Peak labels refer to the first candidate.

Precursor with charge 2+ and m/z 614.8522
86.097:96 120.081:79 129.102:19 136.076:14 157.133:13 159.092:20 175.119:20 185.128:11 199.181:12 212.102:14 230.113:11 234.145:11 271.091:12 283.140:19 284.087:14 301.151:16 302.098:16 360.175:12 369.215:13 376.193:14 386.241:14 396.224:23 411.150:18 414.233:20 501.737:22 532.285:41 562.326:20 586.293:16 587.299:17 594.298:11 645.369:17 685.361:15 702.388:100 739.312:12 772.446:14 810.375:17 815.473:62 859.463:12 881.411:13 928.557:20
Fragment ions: 86.097 -> immonium L/I, 157.133 -> int AL-CO, 175.119 -> y1, 185.128 -> int AL, 212.102 -> b3-H2O, 230.113 -> b3, 283.140 -> b4-H2O, 301.151 -> b4, 376.193 -> y4, 386.241 -> a5, 396.224 -> b5-H2O, 414.233 -> b5, 532.285 -> y6, 645.369 -> y7, 685.361 -> y8-NH3, 702.388 -> y8, 815.473 -> y9, 928.557 -> y10
ID: AGTALLGIGVGSGR
Confidence: very high
PTMs: none; Elemental formula: C52H93N17O17; Theoretical neutral mass: 1227.6935 Da; Bond coverage: 8 of 13; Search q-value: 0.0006; Neutral mass: 1227.690 Da

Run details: enzyme=trypsin. The instrument was Q Exactive, and the fragmentation method was HCD.